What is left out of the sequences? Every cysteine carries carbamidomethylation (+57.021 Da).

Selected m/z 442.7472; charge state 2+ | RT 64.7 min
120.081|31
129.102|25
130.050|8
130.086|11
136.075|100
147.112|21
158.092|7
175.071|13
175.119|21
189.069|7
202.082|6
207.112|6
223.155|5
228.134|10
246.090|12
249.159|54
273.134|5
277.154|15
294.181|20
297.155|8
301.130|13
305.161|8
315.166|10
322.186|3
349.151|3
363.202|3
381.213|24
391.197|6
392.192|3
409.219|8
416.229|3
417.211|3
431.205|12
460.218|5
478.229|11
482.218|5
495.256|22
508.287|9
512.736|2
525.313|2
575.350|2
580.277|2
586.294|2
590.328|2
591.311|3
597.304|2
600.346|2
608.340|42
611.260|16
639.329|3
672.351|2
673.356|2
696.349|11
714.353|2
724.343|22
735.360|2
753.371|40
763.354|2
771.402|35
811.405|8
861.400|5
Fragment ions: 147.112 is y1; 294.181 is y2; 381.213 is y3; 495.256 is y4; 608.340 is y5; 771.402 is y6; 277.154 is b2; 591.311 is b5; 129.102 is y1-H2O; 130.086 is y1-NH3; 363.202 is y3-H2O; 478.229 is y4-NH3; 590.328 is y5-H2O; 249.159 is a2; 202.082 is internal-NS; 228.134 is internal-LN; 297.155 is internal-LNS-H2O; 315.166 is internal-LNS; 349.151 is internal-NSF; 391.197 is internal-YLN; 120.081 is immonium F; 136.075 is immonium Y
Candidate sequences: {"IYLNSFK": "confident, 99%"}
PTMs: none
Chemical formula: C43H65N9O11
Mass error: -0.6 ppm
Share of listed intensity explained: 62%
Bond coverage: 6 of 6
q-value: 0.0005
Cleavage: one end was not made by the enzyme
Order not fixed by the main ion series: none

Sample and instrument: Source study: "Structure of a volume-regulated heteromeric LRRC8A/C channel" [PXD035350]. Organisms in this study: Homo sapiens and Mus musculus. Affinity-purified LRRC8A/C volume-regulated anion channel complexes from HEK293 cells (endogenous or overexpressed) were analysed by targeted mass spectrometry. Heavy-labelled reference peptides were used to determine the absolute ratio of LRRC8A to LRRC8C subunits. Digestion protease: trypsin. The measurements were made on Orbitrap Exploris 480.